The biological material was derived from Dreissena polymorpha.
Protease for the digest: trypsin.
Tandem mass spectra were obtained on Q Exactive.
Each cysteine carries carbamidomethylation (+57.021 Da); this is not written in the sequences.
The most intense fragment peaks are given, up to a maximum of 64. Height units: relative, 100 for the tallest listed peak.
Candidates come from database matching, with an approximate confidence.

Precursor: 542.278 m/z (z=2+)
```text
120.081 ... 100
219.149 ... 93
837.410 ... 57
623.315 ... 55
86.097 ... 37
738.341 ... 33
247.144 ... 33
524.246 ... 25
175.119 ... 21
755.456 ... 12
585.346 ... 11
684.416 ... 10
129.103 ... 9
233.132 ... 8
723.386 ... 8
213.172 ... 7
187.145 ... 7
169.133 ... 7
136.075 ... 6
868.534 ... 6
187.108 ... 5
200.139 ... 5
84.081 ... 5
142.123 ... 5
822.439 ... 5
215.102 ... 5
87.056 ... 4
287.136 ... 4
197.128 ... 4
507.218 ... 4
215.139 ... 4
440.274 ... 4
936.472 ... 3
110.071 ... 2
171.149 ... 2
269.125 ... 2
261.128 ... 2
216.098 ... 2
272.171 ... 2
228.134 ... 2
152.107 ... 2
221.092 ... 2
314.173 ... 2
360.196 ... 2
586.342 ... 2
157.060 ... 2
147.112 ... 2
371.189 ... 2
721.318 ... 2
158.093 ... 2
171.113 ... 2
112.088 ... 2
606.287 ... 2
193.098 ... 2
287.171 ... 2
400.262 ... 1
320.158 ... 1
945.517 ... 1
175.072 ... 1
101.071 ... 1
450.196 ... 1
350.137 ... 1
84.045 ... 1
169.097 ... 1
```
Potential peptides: {"FVVDVGYER": 0.99}
Elemental formula: C50H74N12O15 | Monoisotopic mass: 1082.5397 Da | Explained intensity: 71% | Cleavages seen: 6 of 8 | Protein: Actin-related protein 3 (DPMN_061012, A0A9D4C722) | Residues: 267-275 | Species: Dreissena polymorpha
Annotation:
- Imm-E-H2O, 84.045
- Imm-R-NH3, 112.088
- Imm-F, 120.081
- Imm-Y, 136.075
- y1-NH3, 158.093
- y1, 175.119
- internal-VD-CO, 187.108
- internal-GY-CO, 193.098
- internal-VD, 215.102
- a2, 219.149
- internal-GY, 221.092
- b2, 247.144
- y2-NH3, 287.136
- internal-VVD, 314.173
- internal-VGY, 320.158
- internal-GYE, 350.137
- y3-NH3, 450.196
- y4-NH3, 507.218
- y4, 524.246
- y5-NH3, 606.287
- y5, 623.315
- y6-NH3, 721.318
- y6, 738.341
- y7, 837.410
- y8, 936.472
Probable co-eluting peptide: LTNLGSGLLAVGQKPR (3+), giving b2 215.139, y2 272.171, y5 585.346, y6 684.416, y7 755.456, y8 868.534